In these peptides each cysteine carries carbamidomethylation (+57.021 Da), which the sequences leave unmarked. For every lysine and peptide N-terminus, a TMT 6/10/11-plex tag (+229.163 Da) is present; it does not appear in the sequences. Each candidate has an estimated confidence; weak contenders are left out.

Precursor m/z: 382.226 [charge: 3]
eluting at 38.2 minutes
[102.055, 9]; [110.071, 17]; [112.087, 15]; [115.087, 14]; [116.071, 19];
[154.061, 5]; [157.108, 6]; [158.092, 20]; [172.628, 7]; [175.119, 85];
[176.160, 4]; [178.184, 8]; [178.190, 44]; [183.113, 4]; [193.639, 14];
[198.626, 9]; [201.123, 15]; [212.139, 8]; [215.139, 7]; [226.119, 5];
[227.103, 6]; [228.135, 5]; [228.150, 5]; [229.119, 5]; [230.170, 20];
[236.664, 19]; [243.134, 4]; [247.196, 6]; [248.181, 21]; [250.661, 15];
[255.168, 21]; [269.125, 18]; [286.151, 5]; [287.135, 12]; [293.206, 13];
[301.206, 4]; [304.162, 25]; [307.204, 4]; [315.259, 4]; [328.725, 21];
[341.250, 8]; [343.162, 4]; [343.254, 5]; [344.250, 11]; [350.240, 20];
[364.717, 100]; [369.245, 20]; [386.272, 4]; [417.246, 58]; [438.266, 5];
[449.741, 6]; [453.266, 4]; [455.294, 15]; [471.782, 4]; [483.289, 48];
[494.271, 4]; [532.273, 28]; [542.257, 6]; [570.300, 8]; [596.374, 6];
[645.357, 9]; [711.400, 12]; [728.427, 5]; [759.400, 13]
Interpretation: RNLDIER, probability 90%; RNLDLER, probability 10%
Leucine and isoleucine cannot be told apart here.
Modified residues: only the fixed ones
Molecular formula: C45[13C]4H86N15[15N]O15
Calculated monoisotopic mass: 1143.6563 Da
Explained intensity: 58%
Bonds covered: 6 of 6
Neutral mass: 1143.656 Da
Stretches of unproven order: none
Peak assignments (top candidate): {"b4^2": 364.717, "y1": 175.119, "y3": 417.246, "b2-NH3": 483.289, "y4": 532.273, "y2": 304.162, "y1-NH3": 158.092, "tag ion": 230.170, "internal LD-CO": 201.123, "b2^2": 250.661, "immonium R-NH3": 112.087, "b1^2": 193.639, "y6": 759.400, "y2-NH3": 287.135, "b4-NH3": 711.400, "immonium E": 102.055, "y5": 645.357, "internal IE-CO": 215.139, "y1-H2O": 157.108, "b3-NH3": 596.374, "b4": 728.427, "y2-H2O": 286.151, "internal LD": 229.119, "internal NL": 228.135, "b1": 386.272, "internal IE": 243.134, "internal NLD": 343.162, "b3^2": 307.204}

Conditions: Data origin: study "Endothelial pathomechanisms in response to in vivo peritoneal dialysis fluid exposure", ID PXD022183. Sample origin: Homo sapiens. Digestion enzyme: trypsin. MS/MS on Q Exactive, fragmentation by HCD.